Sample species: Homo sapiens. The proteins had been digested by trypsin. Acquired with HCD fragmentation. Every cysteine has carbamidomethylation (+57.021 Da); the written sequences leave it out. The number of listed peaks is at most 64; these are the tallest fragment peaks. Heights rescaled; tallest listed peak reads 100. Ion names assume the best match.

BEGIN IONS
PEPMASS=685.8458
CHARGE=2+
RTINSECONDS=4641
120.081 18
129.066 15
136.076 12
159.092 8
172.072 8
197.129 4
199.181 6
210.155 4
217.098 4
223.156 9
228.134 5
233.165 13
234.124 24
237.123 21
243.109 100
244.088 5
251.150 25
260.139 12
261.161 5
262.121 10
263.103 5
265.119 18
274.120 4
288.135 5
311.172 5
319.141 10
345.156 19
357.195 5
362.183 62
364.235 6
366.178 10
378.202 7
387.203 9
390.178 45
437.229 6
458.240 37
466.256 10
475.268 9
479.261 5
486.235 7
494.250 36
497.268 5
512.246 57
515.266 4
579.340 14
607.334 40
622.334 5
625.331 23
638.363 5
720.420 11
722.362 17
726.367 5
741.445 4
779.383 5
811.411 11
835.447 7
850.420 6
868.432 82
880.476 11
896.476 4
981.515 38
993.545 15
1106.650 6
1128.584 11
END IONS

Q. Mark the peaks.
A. 512.246 y5; 625.331 y6; 811.411 y7; 868.432 y8; 981.515 y9; 1128.584 y10; 129.066 b2; 243.109 b3; 390.178 b4; 244.088 y3-18; 850.420 y8-18; 486.235 b5-17; 362.183 a4; 172.072 internal GN; 223.156 internal LH-28; 233.165 internal FI-28; 234.124 internal NF-28; 251.150 internal LH; 261.161 internal FI; 262.121 internal NF; 319.141 internal GNF; 357.195 internal IGW; 364.235 internal LHI; 366.178 internal HID; 437.229 internal WLH; 479.261 internal LHID; 494.250 internal GWLH; 120.081 imm F; 159.092 imm W

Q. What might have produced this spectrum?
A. AGNFIGWLHIDGA
How sure: 99%

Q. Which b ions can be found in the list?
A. b2, b3 and b4.

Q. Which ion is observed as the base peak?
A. The peak at m/z 243.109 is assigned to b3, which represents the first 3 residues (AGN), charge 1+.

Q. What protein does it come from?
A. Staphylococcal nuclease domain-containing protein 1 (SND1, Q7KZF4), residues 604 to 616.

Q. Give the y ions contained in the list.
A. y5, y6, y7, y8, y9 and y10.